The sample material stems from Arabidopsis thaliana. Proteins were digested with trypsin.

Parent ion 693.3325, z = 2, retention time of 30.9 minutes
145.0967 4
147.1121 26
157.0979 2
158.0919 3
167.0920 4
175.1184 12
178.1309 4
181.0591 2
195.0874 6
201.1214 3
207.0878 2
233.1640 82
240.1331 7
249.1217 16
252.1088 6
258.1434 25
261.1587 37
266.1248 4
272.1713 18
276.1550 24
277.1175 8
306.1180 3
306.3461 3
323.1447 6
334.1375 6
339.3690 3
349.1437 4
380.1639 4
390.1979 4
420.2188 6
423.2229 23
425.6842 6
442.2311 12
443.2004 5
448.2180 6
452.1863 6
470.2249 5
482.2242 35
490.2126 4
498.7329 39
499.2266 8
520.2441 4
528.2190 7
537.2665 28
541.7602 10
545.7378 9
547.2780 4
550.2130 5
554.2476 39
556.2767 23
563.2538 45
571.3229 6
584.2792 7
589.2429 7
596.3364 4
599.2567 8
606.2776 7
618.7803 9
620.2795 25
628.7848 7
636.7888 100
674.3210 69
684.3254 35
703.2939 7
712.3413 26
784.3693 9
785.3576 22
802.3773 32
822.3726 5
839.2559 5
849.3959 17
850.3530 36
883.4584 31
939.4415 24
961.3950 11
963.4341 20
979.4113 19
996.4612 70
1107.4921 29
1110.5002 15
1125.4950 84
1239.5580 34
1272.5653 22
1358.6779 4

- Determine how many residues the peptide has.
  Peptide length = 11 residues.

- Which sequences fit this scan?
  IFEGHQHNFEK [firm]

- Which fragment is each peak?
  147.1121: y1 | 276.1550: y2 | 423.2229: y3 | 537.2665: y4 | 674.3210: y5 | 802.3773: y6 | 939.4415: y7 | 470.2249: y7^2+ | 996.4612: y8 | 498.7329: y8^2+ | 1125.4950: y9 | 563.2538: y9^2+ | 1272.5653: y10 | 636.7888: y10^2+ | 261.1587: b2 | 390.1979: b3 | 584.2792: b5 | 712.3413: b6 | 849.3959: b7 | 963.4341: b8 | 482.2242: b8^2+ | 1110.5002: b9 | 1239.5580: b10 | 620.2795: b10^2+ | 258.1434: y2-H2O | 520.2441: y4-NH3 | 784.3693: y6-H2O | 785.3576: y6-NH3 | 1107.4921: y9-H2O | 554.2476: y9-H2O^2+ | 233.1640: a2 | 684.3254: prec-H2O^2+ | 167.0920: int GH-CO | 195.0874: int GH | 249.1217: int FE-CO | 252.1088: int HN | 266.1248: int HQ | 277.1175: int FE | 323.1447: int GHQ | 334.1375: int FEG | 380.1639: int QHN | 452.1863: int EGHQ | 528.2190: int HNFE

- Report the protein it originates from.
  At2g43770 (At2g43770, O22826), residues 263 to 273 (other genes whose proteins hold it: 1).